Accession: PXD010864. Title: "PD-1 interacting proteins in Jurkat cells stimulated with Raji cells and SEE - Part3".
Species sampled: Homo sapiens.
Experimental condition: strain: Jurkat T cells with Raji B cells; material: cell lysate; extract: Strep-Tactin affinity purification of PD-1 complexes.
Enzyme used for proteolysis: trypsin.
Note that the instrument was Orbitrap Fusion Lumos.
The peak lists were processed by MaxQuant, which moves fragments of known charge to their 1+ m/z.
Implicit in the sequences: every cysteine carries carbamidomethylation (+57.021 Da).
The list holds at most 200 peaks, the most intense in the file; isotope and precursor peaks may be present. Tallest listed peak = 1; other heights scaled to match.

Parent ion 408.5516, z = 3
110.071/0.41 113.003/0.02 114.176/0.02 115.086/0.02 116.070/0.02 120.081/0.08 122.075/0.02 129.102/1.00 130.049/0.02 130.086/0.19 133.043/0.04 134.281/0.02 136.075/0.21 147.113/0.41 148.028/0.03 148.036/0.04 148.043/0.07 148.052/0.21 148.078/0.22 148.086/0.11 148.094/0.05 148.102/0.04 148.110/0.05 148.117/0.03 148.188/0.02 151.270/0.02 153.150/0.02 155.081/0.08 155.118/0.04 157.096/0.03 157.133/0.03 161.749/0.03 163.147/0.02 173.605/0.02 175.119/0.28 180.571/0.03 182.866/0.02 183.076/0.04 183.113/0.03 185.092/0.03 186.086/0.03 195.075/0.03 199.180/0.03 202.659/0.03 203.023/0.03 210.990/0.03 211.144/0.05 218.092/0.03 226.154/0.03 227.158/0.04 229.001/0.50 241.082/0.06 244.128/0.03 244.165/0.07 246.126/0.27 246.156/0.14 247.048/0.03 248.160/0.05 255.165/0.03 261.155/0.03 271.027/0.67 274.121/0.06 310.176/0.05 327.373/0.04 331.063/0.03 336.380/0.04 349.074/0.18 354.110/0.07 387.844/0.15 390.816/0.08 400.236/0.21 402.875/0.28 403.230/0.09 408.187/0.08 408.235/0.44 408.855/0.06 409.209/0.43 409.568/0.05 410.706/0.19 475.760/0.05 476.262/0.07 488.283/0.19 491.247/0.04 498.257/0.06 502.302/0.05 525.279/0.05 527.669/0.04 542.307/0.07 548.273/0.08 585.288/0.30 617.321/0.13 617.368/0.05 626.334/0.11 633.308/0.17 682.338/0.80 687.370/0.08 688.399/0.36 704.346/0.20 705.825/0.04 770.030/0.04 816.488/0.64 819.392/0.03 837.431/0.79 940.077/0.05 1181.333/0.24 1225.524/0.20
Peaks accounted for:
147.113 y1
248.160 y2
498.257 y4
585.288 y5
682.338 y6
819.392 y7
548.273 y9 2+
542.307 b4
129.102 y1-H2O
130.086 y1-NH3
116.070 y2-NH3 2+
525.279 b4-NH3
402.875 parent-NH3 3+
110.071 H immonium
136.075 Y immonium
Proposed sequence: KYLHPSSYTK (99%)
PTMs: none | Chemical formula: C57H86N14O16 | Calculated mass: 1222.6346 Da | Precursor error: -1.3 ppm | Protein: Cullin-2 (CUL2, Q13617) | Residues whose order the peaks leave open: Y2-L3, S7-Y8